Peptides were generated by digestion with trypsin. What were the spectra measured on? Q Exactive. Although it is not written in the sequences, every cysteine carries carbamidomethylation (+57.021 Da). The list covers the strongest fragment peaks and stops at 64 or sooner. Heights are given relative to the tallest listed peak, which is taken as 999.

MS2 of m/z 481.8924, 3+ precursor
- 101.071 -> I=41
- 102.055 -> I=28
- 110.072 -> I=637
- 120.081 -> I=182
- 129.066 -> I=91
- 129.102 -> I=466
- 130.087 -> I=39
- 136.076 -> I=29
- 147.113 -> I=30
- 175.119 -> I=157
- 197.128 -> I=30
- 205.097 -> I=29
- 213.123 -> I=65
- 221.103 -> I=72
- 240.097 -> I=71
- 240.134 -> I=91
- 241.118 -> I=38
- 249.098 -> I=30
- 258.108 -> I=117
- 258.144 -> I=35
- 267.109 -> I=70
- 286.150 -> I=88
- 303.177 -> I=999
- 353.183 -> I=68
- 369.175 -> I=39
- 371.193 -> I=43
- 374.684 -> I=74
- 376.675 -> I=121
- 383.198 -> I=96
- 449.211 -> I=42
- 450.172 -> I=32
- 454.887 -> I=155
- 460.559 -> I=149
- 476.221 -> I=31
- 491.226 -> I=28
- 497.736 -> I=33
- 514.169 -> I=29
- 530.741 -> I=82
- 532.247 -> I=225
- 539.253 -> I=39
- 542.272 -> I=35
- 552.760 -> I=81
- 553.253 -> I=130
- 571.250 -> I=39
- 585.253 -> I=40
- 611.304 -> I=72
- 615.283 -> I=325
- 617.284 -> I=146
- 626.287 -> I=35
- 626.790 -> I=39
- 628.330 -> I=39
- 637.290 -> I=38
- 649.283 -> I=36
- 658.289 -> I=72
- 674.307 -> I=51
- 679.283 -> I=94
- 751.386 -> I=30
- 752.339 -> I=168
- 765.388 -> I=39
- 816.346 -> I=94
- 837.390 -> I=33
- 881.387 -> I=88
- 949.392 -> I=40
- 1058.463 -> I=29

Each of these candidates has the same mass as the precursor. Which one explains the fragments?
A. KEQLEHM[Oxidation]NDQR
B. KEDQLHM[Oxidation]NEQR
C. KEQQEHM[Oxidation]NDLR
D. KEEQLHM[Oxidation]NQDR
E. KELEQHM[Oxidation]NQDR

KEQLEHM[Oxidation]NDQR, choice A. How many b and y ions match? 12 for A, 6 for B, 4 for C, 9 for D and 9 for E.

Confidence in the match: 0.99
Fragment ions: 101.071 -> immonium Q | 102.055 -> immonium E | 110.072 -> immonium H | 175.119 -> y1 | 240.097 -> internal EQ-H2O | 240.134 -> b2-H2O | 241.118 -> b2-NH3 | 249.098 -> internal EH-H2O | 258.108 -> internal EQ | 258.144 -> b2 | 267.109 -> internal EH | 286.150 -> y2-NH3 | 303.177 -> y2 | 353.183 -> internal EQL-H2O | 369.175 -> b3-NH3 | 371.193 -> internal EQL | 374.684 -> b6-NH3²⁺ | 383.198 -> b6²⁺ | 460.559 -> prec-CH4SO³⁺ | 476.221 -> prec-NH3³⁺ | 514.169 -> internal HM[Oxidation]ND | 532.247 -> y4 | 571.250 -> b9²⁺ | 585.253 -> y9-NH3²⁺ | 611.304 -> b5-NH3 | 615.283 -> y5-CH4SO | 626.287 -> y10-CH4SO²⁺ | 626.790 -> y10-CH4SO²⁺ M+1 | 628.330 -> b5 | 649.283 -> y10-H2O²⁺ | 658.289 -> y10²⁺ | 679.283 -> y5 | 752.339 -> y6-CH4SO | 765.388 -> b6 | 816.346 -> y6 | 881.387 -> y7-CH4SO | 1058.463 -> y8